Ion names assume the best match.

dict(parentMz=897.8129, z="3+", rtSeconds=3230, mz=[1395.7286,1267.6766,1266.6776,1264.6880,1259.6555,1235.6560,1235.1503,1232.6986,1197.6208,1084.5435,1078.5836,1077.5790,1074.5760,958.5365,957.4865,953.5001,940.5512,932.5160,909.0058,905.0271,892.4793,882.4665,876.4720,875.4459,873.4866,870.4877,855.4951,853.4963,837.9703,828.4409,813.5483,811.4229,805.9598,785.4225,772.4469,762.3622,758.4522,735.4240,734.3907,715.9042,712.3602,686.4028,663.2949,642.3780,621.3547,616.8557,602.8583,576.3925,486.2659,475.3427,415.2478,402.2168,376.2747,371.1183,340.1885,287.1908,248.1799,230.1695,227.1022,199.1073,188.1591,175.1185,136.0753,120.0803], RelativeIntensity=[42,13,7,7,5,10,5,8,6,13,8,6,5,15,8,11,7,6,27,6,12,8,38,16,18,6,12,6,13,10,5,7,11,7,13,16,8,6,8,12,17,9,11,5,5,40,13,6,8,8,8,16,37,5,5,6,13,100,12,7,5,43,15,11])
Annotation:
175.1185	y1 +R
287.1908	b1 +[+229.1629]-G
402.2168	b2 +D
663.2949	b4 +C[+57.0215]T
762.3622	b5 +V
875.4459	b6 +L
1232.6986	b7 +K[+229.1629]
616.8557	b7++
715.9042	b9++ +PT
772.4469	b10++ +L
837.9703	b11++ +M
873.4866	b12++ +A
909.0058	b13++ +A
958.5365	b14++ +V
486.2659	y4-CH4SO
712.3602	y6-CH4SO
811.4229	y7-CH4SO
882.4665	y8-CH4SO
953.5001	y9-CH4SO
1084.5435	y10-CH4SO
1197.6208	y11-CH4SO
1395.7286	y13-CH4SO
340.1885	internal-PEI
230.1695	intact tag
Proposed sequence: [+229.1629]-GDC[+57.0215]TVLK[+229.1629]PTLMAAVPEIM[+15.9949]DR
Estimated probability: 99%
Modifications: a TMT 6/10/11-plex tag on the N-terminus, carbamidomethylation on C3, a TMT 6/10/11-plex tag on K7 and oxidation on M18
Elemental formula: C110[13C]8H201N27[15N]2O35S3
Calculated mass: 2690.4211 Da
Error: -1.6 ppm
Species: Homo sapiens
Measured neutral mass: 2690.417 Da

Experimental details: Source organism: Homo sapiens. Sample conditions: strain: SaOS-2; material: osteosarcoma cells; tmt mix: MST4 overexpression and empty vector control, three replicates each. Digestion was done with trypsin. Recorded with HCD fragmentation (instrument: Orbitrap Fusion).